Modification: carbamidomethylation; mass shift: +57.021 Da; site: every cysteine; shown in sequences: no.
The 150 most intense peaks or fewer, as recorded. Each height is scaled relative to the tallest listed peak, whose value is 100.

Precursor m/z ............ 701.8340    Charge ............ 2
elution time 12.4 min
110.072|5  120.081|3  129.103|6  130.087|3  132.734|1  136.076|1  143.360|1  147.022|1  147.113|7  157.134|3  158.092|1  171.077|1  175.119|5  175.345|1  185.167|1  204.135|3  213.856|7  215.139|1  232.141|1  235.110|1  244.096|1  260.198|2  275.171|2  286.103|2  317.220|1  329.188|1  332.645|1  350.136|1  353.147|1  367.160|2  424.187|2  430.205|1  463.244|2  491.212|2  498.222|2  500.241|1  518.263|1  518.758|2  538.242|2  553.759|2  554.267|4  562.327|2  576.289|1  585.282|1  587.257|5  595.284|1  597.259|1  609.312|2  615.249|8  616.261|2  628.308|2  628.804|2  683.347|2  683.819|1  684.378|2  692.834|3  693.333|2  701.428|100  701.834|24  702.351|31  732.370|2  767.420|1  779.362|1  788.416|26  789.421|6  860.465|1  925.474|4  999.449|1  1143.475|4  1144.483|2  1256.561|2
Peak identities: y1 147.11 | y2 260.20 | y3 317.22 | y6 562.33 | y8 788.42 | y9 925.47 | y9(2+) 463.24 | y12(2+) 628.31 | b2 235.11 | b3 350.14 | b5 615.25 | b11 1143.48 | b12 1256.56 | y1-H2O 129.10 | y1-NH3 130.09 | y10-H2O(2+) 518.26 | y10-NH3(2+) 518.76 | b9-H2O(2+) 491.21 | a5 587.26 | precursor-H2O(2+) 692.83 | precursor(2+) 701.83 | int. DQ 244.10 | immonium H 110.07 | immonium F 120.08 | y12(2+)+i 628.80 | precursor-H2O(2+)+i 693.33 | y8+i 789.42 | b11+i 1144.48
Likeliest peptide: FSDQHPESASGIK (prob. 99%)
Modifications: none
Chemical formula: C60H91N17O22
Explained intensity: 39%
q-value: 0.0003
Residues the ladder does not order: P6-E7, S8-S10

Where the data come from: The specimen is from Danio rerio. Sample details: material: gastrointestinal tract. Proteins were subjected to digestion with trypsin. MS instrument: Q Exactive HF | fragmentation: HCD.